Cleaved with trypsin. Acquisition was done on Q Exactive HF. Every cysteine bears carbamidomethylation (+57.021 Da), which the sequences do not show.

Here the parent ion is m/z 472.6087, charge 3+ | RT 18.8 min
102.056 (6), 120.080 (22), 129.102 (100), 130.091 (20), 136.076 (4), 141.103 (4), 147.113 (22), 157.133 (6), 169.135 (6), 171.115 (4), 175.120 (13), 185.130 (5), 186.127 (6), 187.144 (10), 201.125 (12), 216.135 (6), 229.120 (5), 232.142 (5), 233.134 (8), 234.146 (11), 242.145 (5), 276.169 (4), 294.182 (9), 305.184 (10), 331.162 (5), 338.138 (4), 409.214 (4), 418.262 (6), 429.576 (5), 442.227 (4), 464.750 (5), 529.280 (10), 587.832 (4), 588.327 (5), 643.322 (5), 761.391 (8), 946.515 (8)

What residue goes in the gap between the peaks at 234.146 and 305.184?
Measured gap 71.038 versus residue mass 71.037: a match to alanine (A).

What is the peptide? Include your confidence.
IKVEGKDDIIASK - high, 99%

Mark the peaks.
147.113 (y1 +K), 234.146 (y2 +S), 305.184 (y3 +A), 418.262 (y4 +I), 761.391 (y7 +DDI), 946.515 (y9 +GK), 129.102 (y1-18), 216.135 (y2-18), 201.125 (y4-17^2+), 464.750 (y9-18^2+), 529.280 (y10-18^2+), 102.056 (E immonium)

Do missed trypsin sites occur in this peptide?
2 missed: after K2 and K6.

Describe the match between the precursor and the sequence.
m/z calculated: 472.6083. Resulting error: +0.8 ppm.

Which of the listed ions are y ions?
y1, y2, y3, y4, y7 and y9.

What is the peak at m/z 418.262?
The peak at m/z 418.262 is the ion y4, which here means the last 4 residues (IASK), charge 1+.